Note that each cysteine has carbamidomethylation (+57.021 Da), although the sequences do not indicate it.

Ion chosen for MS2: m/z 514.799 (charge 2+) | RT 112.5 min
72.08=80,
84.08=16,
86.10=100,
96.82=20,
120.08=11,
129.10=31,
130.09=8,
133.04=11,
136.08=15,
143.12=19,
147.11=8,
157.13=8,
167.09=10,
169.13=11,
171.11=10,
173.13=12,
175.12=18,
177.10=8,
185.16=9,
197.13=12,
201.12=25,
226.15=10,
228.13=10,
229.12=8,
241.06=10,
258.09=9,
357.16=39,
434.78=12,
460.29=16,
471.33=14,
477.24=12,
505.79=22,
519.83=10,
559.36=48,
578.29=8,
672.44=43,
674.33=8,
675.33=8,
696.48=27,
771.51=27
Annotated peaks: y1 175.12, y4 460.29, y5 559.36, y6 672.44, y7 771.51, y8(2+) 434.78, b2 258.09, b3 357.16, a1 133.04, prec-H2O(2+) 505.79, internal PV-CO 169.13, internal PV 197.13, imm V 72.08, imm L/I 86.10
Leading candidate: CPVIVLTAR [99%]
Modified residues: only the fixed ones
Molecular formula: C45H81N13O12S
Bonds covered: 6 of 8
Measured neutral mass: 1027.583 Da
Order taken from the database: L6-A8

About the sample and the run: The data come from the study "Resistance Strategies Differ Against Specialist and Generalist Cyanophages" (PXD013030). Recorded for this sample: organism: Synechococcus; treatment: uninfected. Protein digestion was performed with trypsin. Instrument: Q Exactive; fragmentation: HCD.